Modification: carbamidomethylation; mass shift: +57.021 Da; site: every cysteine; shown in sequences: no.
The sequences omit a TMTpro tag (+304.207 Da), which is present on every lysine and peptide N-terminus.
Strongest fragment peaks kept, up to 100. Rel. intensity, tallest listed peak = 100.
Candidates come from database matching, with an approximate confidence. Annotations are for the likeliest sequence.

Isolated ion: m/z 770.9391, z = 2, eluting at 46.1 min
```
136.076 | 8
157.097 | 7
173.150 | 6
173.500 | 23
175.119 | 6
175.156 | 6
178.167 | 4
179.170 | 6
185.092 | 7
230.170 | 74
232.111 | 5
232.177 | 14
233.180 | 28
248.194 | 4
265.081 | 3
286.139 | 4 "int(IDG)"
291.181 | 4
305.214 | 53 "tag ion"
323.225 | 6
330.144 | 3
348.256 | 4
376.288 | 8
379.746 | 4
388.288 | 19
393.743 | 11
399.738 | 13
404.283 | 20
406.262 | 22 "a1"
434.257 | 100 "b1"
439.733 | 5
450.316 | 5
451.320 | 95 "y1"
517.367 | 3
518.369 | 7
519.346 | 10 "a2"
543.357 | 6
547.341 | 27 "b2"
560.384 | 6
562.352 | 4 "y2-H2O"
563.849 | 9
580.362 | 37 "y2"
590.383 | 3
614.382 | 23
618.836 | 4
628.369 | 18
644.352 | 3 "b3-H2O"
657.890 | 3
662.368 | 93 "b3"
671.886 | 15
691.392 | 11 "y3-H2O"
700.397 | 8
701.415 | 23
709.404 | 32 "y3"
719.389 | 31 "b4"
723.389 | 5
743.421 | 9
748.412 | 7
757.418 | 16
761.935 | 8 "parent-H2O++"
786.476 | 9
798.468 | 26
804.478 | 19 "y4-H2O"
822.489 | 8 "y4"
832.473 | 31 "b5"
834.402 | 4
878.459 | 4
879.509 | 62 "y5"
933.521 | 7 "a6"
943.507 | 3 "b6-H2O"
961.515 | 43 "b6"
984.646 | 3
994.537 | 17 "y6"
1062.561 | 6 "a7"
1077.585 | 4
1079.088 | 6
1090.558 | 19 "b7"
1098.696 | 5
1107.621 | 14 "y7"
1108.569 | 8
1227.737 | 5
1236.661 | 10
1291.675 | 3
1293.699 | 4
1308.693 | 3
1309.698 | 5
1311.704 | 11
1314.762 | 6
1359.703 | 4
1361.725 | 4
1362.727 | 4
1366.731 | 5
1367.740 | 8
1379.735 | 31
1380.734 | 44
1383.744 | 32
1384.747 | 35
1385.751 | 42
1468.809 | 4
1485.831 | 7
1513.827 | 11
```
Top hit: EIDGLEEK [0.99]
Modifications: only the fixed ones
Formula: C55[13C]14H115N11[15N]4O23
Theoretical neutral mass: 1539.8641 Da
Mass error: -0.3 ppm
Bond coverage: 7 of 7
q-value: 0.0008
Taxon: Rattus norvegicus
Observed mass: 1539.864 Da
Residues whose order the peaks leave open: none
Likely interfering peptide: VRPEIINESGNPSYK (3+, m/z 771.10): b2 560.384 | y2 614.382 | y3 701.415 | b4 786.476 | y4 798.468 | b11 1513.827

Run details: Organism: Rattus norvegicus. Conditions of this sample: material: whole brain. Protein digestion was performed with trypsin. Acquisition details: instrument Orbitrap Fusion, fragmentation HCD.